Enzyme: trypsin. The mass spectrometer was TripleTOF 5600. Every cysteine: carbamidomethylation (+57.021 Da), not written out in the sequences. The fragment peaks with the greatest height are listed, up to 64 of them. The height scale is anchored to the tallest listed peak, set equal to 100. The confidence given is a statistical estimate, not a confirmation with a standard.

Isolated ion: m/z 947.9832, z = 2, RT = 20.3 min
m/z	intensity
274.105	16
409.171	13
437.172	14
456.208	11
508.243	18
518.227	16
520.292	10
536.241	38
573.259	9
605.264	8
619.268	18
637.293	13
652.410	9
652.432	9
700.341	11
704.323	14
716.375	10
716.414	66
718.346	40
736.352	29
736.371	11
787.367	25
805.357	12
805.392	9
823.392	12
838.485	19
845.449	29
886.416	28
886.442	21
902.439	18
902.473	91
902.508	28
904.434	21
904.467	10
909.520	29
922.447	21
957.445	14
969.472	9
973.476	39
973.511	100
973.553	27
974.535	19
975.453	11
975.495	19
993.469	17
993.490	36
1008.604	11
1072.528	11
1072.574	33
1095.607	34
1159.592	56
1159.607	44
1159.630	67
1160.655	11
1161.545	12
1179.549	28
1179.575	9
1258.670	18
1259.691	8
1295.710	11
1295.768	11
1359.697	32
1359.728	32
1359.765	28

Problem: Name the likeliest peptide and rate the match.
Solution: TGDYVTVSVAGEPVM(+15.99)VVR
Certainty: secure, 99%

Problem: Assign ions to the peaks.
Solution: 973.511 y(9), 902.473 y(8), 716.414 y(6), 1159.607 y(11), 718.346 b(7)-H2O, 536.241 b(5), 993.490 b(10), 1072.574 y(10), 1359.728 y(13), 736.352 b(7), 909.520 y(9)-CH4SO, 845.449 y(7), 1179.549 b(12), 904.434 b(9)-H2O, 922.447 b(9), 975.495 b(10)-H2O, 619.268 b(6)-H2O, 1258.670 y(12), 508.243 a(5), 518.227 b(5)-H2O, 274.105 b(3), 437.172 b(4), 637.293 b(6), 409.171 a(4), 1161.545 b(12)-H2O, 805.357 b(8)-H2O, 823.392 b(8), 520.292 y(4), 652.410 y(6)-CH4SO

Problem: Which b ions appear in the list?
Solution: b3, b4, b5, b6, b7, b8, b9, b10 and b12.

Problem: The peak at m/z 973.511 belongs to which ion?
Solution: Peak m/z 973.511 -> y(9): the last 9 residues (AGEPVMVVR), charge 1+.

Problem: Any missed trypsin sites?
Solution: Missed sites: 0.

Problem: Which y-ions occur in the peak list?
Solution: y4, y6, y7, y8, y9, y10, y11, y12 and y13.